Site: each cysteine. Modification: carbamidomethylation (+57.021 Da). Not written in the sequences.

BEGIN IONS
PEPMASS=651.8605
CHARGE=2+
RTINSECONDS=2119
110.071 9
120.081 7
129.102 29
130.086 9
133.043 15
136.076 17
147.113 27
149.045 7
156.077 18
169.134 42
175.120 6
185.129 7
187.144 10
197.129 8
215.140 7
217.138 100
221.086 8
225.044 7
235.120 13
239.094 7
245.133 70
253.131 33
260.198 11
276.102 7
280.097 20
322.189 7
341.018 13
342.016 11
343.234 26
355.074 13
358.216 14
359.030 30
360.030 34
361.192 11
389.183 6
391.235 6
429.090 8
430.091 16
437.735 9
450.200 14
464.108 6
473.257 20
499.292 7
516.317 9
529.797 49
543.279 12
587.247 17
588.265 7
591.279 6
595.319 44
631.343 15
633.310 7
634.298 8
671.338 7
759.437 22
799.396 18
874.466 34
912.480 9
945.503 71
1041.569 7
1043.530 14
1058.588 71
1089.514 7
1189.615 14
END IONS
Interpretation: IMLADKDQQLK
Match probability: 0.99
Elemental formula: C56H99N15O18S | Share of listed intensity explained: 53% | Bonds covered: 9 of 10 | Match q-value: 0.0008 | Protein: Glutathione S-transferase (gstp1.2, Q9DDU5) | Taxon: Danio rerio | Neutral mass: 1301.706 Da | Order taken from the database: none
Annotated peaks:
ion	m/z
y1-H2O	129.102
y1-NH3	130.086
y1	147.113
internal-LA	185.129
a2	217.138
b2	245.133
y2	260.198
b3	358.216
y7++	437.735
y8++	473.257
y4-NH3	499.292
y4	516.317
y9++	529.797
y10++	595.319
y5	631.343
y6	759.437
y7	874.466
y8	945.503
y9-NH3	1041.569
b9	1043.530
y9	1058.588

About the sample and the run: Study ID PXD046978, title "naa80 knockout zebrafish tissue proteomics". Sample source (organism): Danio rerio. Zebrafish carrying CRISPR knockout alleles of naa80, the actin N-terminal acetyltransferase, were used to test whether Naa80 acetylates actins in vivo. Skeletal muscle, heart and gut from wild-type, heterozygous and homozygous (two allele) adult fish were analysed by shotgun proteomics to read actin N-terminal acetylation status. Conditions of this sample: material: gut; genotype: wild type. Digestion protease: trypsin. Instrument: Orbitrap Exploris 480, HCD.